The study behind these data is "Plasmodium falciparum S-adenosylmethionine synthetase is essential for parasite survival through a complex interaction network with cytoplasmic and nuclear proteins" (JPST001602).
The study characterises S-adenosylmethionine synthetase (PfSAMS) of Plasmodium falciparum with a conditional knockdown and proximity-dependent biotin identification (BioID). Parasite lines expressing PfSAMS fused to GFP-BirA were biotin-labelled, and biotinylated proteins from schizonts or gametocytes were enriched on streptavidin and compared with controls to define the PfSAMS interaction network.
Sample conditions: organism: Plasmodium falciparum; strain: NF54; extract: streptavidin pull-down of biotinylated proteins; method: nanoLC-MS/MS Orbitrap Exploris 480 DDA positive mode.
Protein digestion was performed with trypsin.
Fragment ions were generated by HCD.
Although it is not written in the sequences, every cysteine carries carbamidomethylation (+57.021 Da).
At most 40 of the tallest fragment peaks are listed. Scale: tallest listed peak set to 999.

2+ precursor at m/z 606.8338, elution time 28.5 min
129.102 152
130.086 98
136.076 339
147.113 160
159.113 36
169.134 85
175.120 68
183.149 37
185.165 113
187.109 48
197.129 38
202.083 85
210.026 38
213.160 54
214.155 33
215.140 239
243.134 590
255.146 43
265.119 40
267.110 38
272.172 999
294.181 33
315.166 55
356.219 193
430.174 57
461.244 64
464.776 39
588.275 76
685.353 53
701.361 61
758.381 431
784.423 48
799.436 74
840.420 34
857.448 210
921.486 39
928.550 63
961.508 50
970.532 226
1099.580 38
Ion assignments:
  175.120 y1
  272.172 y2
  588.275 y5
  701.361 y6
  758.381 y7
  857.448 y8
  970.532 y9
  1099.580 y10
  243.134 b2
  356.219 b3
  255.146 y2-NH3
  840.420 y8-NH3
  215.140 a2
  185.165 int LV-CO
  202.083 int NS
  213.160 int LV
  315.166 int INS
Suggested sequence: IELVGINSDPR (confidence 0.99)
Mods: none
Monoisotopic mass: 1211.6510 Da
Matched intensity: 68%
Bonds covered: 8 of 10
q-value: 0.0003
Residues the ladder does not order: N7-D9